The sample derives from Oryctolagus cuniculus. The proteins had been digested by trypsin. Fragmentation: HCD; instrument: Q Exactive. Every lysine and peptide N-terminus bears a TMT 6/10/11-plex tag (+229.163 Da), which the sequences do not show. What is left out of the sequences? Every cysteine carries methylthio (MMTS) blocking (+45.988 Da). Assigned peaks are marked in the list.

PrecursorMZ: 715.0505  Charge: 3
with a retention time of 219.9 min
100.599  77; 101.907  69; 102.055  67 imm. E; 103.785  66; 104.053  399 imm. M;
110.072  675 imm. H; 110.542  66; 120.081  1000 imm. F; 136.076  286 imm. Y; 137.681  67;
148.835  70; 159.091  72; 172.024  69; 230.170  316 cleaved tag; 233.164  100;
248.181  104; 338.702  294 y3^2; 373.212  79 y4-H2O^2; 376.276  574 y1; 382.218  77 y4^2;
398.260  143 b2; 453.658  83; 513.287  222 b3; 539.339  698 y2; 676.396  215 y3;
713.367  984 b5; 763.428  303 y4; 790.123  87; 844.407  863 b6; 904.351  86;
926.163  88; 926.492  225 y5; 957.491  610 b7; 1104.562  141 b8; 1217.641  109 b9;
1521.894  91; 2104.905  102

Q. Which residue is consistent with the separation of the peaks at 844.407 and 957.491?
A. Observed 113.084, residue mass 113.084, matched to leucine or isoleucine (L/I).

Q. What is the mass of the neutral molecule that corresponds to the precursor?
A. 2142.130 Da. Working: subtract the proton mass 1.00728 from the m/z, then multiply by 3.

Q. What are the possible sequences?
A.
1. PADAEMLFIYSHYK (99%)